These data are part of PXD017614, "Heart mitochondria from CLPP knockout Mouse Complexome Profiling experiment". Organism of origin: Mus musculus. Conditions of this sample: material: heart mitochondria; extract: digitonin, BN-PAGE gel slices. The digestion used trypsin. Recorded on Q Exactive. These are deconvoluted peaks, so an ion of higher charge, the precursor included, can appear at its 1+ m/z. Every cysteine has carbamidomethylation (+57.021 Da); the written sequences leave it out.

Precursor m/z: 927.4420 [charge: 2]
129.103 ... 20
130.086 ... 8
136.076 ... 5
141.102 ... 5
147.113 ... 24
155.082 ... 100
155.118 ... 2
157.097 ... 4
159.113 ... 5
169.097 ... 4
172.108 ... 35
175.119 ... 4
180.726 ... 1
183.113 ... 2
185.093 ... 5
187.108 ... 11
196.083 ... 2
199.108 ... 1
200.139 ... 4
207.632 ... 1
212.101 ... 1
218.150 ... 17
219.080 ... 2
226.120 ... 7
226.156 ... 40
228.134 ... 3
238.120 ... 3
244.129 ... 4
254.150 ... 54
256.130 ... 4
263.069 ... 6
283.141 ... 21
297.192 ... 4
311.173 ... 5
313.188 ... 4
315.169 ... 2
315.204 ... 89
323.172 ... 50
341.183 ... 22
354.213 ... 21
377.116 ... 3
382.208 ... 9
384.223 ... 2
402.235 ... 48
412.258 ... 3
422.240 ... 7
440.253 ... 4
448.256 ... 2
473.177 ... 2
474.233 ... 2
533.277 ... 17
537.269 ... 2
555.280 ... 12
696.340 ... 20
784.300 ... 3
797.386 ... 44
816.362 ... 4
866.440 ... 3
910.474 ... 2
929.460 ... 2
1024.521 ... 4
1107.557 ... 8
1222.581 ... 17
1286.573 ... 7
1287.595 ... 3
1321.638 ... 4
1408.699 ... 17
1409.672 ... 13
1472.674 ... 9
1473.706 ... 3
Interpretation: GAPGVSVDM[Oxidation]NITYMSPAK - very high, 99%
Modifications: oxidation on M9 | Elemental formula: C79H128N20O27S2 | Theoretical neutral mass: 1852.8699 Da | Mass error: -0.3 ppm | Share of listed intensity explained: 58% | Bonds covered: 13 of 17 | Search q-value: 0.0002 | From protein: Acyl-coenzyme A thioesterase 13 (Acot13, Q9CQR4) | Protein positions: 78-95 | Protein's organism: Mus musculus
Annotated peaks:
129.103  y1-H2O
130.086  y1-NH3
136.076  immonium Y
147.113  y1
200.139  y2-H2O
218.150  y2
226.120  b3
238.120  SPA-H2O internal
244.129  GVS internal
254.150  PGV internal
256.130  SPA internal
283.141  b4
297.192  y3-H2O
315.204  y3
341.183  PGVS internal
354.213  a5
377.116  DM[Oxidation]N internal
382.208  b5
384.223  y4-H2O
402.235  y4
440.253  PGVSV internal
533.277  y5
555.280  PGVSVD internal
696.340  y6
797.386  y7
910.474  y8
1024.521  y9
1107.557  y10-CH4SO
1222.581  y11-CH4SO
1286.573  y11
1472.674  y13